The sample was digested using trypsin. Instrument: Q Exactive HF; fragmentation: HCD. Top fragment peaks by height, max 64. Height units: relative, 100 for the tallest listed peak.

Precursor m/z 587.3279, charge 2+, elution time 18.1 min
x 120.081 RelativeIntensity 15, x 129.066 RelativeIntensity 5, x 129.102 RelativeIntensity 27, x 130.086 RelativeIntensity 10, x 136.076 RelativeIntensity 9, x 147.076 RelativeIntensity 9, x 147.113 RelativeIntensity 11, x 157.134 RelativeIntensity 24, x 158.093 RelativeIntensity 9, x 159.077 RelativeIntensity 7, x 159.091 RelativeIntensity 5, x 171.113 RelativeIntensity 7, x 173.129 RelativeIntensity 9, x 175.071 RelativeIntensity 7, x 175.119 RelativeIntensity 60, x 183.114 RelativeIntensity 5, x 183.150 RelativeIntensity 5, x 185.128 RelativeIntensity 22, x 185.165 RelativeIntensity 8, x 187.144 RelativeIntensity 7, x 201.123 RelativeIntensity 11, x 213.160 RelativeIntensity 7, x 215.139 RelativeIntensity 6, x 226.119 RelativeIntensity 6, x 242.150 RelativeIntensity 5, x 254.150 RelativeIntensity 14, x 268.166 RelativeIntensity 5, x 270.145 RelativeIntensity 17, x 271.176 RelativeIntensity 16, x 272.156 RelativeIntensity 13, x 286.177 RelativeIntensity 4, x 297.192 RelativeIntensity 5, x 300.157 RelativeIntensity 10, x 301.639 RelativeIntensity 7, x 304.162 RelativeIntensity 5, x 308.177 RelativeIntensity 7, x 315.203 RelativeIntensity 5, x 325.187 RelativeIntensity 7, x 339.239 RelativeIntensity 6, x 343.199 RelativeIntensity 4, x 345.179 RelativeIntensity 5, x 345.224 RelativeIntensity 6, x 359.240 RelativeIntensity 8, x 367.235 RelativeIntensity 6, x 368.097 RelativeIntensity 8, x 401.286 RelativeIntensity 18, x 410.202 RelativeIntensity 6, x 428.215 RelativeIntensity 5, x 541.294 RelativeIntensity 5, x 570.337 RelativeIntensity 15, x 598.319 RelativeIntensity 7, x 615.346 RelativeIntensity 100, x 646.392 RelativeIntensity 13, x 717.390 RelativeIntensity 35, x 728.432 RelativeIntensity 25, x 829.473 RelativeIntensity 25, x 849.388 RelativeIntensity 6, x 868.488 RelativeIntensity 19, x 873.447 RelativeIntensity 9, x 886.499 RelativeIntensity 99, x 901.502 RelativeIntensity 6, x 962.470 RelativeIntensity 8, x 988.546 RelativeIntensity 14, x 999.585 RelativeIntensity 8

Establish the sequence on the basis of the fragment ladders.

The uncharged mass of the precursor at m/z 587.3279 (2+) is 1172.641 Da.

Stepping through the y ions from the C-terminus, beginning from water plus a proton (19.018):
y1 175.119: +156.101 = R
y2 304.162: +129.043 = E
y 615.346: +311.184 = an unread stretch
y 728.432: +113.086 = L/I
y 829.473: +101.041 = T
y 886.499: +57.026 = G
y 999.585: +113.086 = L/I
From the end of the y ladder to the whole peptide (MH+): 174.06 = a gap that fits A + C, or S + S (order open)

For the b series, read from the N-terminus and start from a proton (1.007):
b2 175.071: +174.064 = a gap that fits A + C, or S + S (order open)
b4 345.179: +170.108 = a gap that fits A + V, or G + L/I (order open)

That gives <gap 174.064>LGTL<gap 311.184>ER; these steps do not settle the rest. Each L may be isoleucine.

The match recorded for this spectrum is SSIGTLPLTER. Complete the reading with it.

174.064: SS, 174.064 by calculation
311.184: PLT, 311.185 by calculation
Total: 1172.640 Da calculated, 1172.641 Da from the precursor.

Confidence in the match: 99%
Annotated peaks:
  147.076 a2
  158.093 y1-NH3
  159.077 GT internal
  171.113 IG internal
  173.129 SI-CO internal
  175.071 b2
  175.119 y1
  183.114 SI-H2O internal
  187.144 TL-CO internal
  201.123 SI internal
  215.139 TL internal
  270.145 b3-H2O
  304.162 y2
  308.177 y5^2
  345.179 b4
  428.215 b5-H2O
  541.294 b6-H2O
  598.319 y5-NH3
  615.346 y5
  728.432 y6
  829.473 y7
  868.488 y8-H2O
  886.499 y8
  999.585 y9